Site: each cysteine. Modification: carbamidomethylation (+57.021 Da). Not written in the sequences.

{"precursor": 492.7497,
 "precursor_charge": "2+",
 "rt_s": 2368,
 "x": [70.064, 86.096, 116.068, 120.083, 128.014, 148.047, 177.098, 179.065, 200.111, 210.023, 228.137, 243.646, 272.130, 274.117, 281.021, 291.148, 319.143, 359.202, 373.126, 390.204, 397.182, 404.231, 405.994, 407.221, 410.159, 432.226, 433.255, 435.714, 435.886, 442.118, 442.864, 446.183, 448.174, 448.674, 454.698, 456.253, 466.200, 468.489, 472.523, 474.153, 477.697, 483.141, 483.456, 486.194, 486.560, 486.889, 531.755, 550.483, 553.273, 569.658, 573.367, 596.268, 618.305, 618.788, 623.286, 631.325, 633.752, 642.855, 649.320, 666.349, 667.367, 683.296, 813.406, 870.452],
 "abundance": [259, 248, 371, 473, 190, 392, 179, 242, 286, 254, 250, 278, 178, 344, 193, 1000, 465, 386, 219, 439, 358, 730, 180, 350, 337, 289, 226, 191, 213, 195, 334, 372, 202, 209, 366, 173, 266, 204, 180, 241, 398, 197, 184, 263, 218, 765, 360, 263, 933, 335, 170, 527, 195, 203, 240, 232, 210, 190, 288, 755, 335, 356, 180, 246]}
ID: GGGFLYTNR
Estimated confidence: near certain, 99%
Mods: none | Formula: C44H65N13O13 | Cleavages seen: 5 of 8 | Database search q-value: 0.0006 | Protein's organism: Haloferax mediterranei | Precursor neutral mass: 983.485 Da | Order taken from the database: T7-R9
Labelled peaks: 291.148 = a4 | 553.273 = y4 | 666.349 = y5 | 404.231 = a5 | 120.083 = imm. F | 319.143 = b4 | 390.204 = y3 | 407.221 = y6++ | 432.226 = b5 | 649.320 = y5-NH3 | 86.096 = imm. L/I | 870.452 = y7

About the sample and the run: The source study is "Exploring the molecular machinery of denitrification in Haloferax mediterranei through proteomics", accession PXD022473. Sample source (organism): Haloferax mediterranei ATCC 33500. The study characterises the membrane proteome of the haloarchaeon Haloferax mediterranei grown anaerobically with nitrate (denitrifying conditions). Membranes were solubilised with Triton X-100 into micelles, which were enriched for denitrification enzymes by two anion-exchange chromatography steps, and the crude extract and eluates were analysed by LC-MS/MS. Membrane pellet solubilised with Triton X-100, enriched by DEAE-Sepharose then Q-Sepharose; TCA precipitation, reduction, alkylation, trypsin in-solution digestion, C18 desalting; Agilent 1290 LC with AdvanceBio peptide mapping column, 6550 QTOF, positive ESI, Auto MS/MS top 20. Experimental condition: strain: R-4 (ATCC 33500); material: membrane fraction (detergent micelles); genotype: wild type; treatment: anaerobic with 50 mM nitrate (denitrifying); time: 6 days anaerobic incubation; medium: 20% salt water with 0.5% yeast extract; extract: Triton X-100 solubilised membrane proteins; method: reversed-phase peptide LC, positive ESI QTOF, Auto MS/MS. Protease: trypsin. Fragmented by CID.